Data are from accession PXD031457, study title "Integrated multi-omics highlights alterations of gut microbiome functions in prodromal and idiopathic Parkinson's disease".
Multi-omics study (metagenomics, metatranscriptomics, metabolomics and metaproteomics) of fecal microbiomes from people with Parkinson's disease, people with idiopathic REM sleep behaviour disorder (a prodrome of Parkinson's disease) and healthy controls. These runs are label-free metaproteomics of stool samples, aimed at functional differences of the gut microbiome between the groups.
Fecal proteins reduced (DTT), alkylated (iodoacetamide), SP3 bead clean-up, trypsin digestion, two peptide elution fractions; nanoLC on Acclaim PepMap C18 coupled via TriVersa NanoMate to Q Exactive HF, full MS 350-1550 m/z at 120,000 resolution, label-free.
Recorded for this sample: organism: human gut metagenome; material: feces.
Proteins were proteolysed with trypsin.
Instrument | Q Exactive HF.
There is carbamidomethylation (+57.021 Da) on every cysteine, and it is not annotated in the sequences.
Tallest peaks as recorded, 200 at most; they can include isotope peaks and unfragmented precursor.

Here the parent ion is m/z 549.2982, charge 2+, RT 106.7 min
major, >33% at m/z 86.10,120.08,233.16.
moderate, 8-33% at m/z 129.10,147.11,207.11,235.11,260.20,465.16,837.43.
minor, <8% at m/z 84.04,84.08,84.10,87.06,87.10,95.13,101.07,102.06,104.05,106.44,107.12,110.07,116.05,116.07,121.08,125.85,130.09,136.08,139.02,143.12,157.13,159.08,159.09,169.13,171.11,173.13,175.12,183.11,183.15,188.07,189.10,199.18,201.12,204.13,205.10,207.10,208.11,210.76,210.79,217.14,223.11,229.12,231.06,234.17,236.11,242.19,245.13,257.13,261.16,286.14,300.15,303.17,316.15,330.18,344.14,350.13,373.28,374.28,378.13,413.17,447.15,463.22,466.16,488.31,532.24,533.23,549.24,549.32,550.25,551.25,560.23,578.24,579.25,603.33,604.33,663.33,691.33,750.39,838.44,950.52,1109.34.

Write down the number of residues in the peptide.
The peptide has 9 residues.

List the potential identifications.
FISFDDILK
Match confidence: 99%

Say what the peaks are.
120.08: imm F | 86.10: imm L/I | 233.16: a2+ | 465.16: internal-SFDD | 837.43: y7+ | 260.20: y2+ | 147.11: y1+ | 235.11: internal-SF | 129.10: y1-H2O+ | 207.11: internal-SF-CO | 84.08: imm K-NH3 | 838.44: y7+ M+1 | 234.17: a2+ M+1 | 350.13: internal-SFD | 261.16: b2+ | 373.28: y3+ | 201.12: internal-IS | 488.31: y4+ | 121.08: imm F M+1 | 130.09: y1-NH3+ | 603.33: y5+ | 466.16: internal-SFDD M+1 | 344.14: internal-DDI | 378.13: internal-FDD | 229.12: internal-DI | 87.10: imm L/I M+1 | 463.22: internal-ISFD | 236.11: internal-SF M+1 | 173.13: internal-IS-CO | 950.52: y8+ | 242.19: y2-H2O+ | 231.06: internal-DD | 330.18: b3-H2O+ | 183.11: internal-IS-H2O | 374.28: y3+ M+1 | 604.33: y5+ M+1

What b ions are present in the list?
b2.

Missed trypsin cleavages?
The peptide contains none.

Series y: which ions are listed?
y1, y2, y3, y4, y5, y7 and y8.